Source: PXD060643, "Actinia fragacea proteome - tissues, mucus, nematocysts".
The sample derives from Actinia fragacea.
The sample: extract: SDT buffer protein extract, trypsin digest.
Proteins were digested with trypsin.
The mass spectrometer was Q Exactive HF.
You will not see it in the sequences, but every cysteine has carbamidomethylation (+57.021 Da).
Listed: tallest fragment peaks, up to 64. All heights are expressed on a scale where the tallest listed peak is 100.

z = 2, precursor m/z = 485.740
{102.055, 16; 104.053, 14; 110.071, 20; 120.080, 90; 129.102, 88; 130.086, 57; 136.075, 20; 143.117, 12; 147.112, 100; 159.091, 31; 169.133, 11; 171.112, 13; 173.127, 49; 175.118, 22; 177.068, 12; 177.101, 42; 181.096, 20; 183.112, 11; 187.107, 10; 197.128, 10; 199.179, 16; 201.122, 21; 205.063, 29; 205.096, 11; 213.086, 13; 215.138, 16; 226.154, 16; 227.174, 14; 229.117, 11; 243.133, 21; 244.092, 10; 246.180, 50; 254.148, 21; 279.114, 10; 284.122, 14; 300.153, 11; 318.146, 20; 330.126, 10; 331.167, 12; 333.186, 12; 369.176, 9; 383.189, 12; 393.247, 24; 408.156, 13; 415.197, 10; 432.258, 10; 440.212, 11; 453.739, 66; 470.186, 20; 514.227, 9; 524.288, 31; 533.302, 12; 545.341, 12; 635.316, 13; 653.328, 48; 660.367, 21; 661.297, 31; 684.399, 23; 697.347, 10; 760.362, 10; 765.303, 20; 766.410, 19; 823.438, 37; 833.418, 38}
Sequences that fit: {"M(ox)GLEMFVK": "near certain"}
Theoretical neutral mass: 969.4664 Da; Explained intensity: 55%; Bond coverage: 7 of 7; From protein: Alanine--glyoxylate aminotransferase (LOC116300507, A0A6P8I9I0); Residues: 309-316; Observed mass: 969.465 Da; Order not shown by the fragments: none
Annotation:
{102.055, 16 imm E; 104.053, 14 imm M; 110.071, 20 unknown; 120.080, 90 imm F; 129.102, 88 y1-H2O; 130.086, 57 y1-NH3; 136.075, 20 unknown; 143.117, 12 unknown; 147.112, 100 y1; 159.091, 31 unknown; 169.133, 11 unknown; 171.112, 13 unknown; 173.127, 49 unknown; 175.118, 22 unknown; 177.068, 12 a2; 177.101, 42 unknown; 181.096, 20 unknown; 183.112, 11 unknown; 187.107, 10 unknown; 197.128, 10 unknown; 199.179, 16 unknown; 201.122, 21 unknown; 205.063, 29 b2; 205.096, 11 unknown; 213.086, 13 unknown; 215.138, 16 unknown; 226.154, 16 unknown; 227.174, 14 unknown; 229.117, 11 unknown; 243.133, 21 unknown; 244.092, 10 unknown; 246.180, 50 y2; 254.148, 21 b3-CH4SO; 279.114, 10 unknown; 284.122, 14 unknown; 300.153, 11 int GLE; 318.146, 20 b3; 330.126, 10 unknown; 331.167, 12 unknown; 333.186, 12 unknown; 369.176, 9 unknown; 383.189, 12 b4-CH4SO; 393.247, 24 y3; 408.156, 13 int EMF; 415.197, 10 unknown; 432.258, 10 unknown; 440.212, 11 unknown; 453.739, 66 precursor-CH4SO^2; 470.186, 20 unknown; 514.227, 9 b5-CH4SO; 524.288, 31 y4; 533.302, 12 unknown; 545.341, 12 unknown; 635.316, 13 y5-H2O; 653.328, 48 y5; 660.367, 21 unknown; 661.297, 31 b6-CH4SO; 684.399, 23 unknown; 697.347, 10 unknown; 760.362, 10 b7-CH4SO; 765.303, 20 unknown; 766.410, 19 y6; 823.438, 37 y7; 833.418, 38 unknown}